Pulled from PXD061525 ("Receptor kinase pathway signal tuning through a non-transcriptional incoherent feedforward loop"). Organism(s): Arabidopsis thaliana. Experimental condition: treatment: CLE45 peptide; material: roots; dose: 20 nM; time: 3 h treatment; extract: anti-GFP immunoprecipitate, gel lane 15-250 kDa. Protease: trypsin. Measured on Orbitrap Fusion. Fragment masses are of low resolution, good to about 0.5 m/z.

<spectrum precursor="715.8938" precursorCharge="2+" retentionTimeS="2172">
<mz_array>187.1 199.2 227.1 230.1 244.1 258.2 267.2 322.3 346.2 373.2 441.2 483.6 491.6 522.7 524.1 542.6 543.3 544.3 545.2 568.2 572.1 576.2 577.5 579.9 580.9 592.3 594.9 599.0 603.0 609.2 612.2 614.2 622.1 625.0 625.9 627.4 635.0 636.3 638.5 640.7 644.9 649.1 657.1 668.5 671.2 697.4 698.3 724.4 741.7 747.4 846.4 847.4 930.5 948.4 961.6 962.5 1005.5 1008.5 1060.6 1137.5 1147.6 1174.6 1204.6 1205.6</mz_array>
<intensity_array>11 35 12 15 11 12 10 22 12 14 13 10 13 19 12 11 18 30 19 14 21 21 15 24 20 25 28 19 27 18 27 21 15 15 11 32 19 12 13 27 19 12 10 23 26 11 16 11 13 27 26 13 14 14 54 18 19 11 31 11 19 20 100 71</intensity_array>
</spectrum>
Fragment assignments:
m/z 747.4: y_6
m/z 846.4: y_7 +V
m/z 961.6: y_8 +D
m/z 1060.6: y_9 +V
m/z 1147.6: y_10 +S
m/z 1204.6: y_11 +G
m/z 603.0: y_11^2+
m/z 227.1: b_2 +LI
m/z 199.2: a_2
m/z 847.4: y_7 M+1
m/z 962.5: y_8 M+1
m/z 1205.6: y_11 M+1
Best candidate: LIGSVDVEESVKR (95%)
Modifications: none
Precursor mass error: -3.2 ppm
Explained intensity: 33%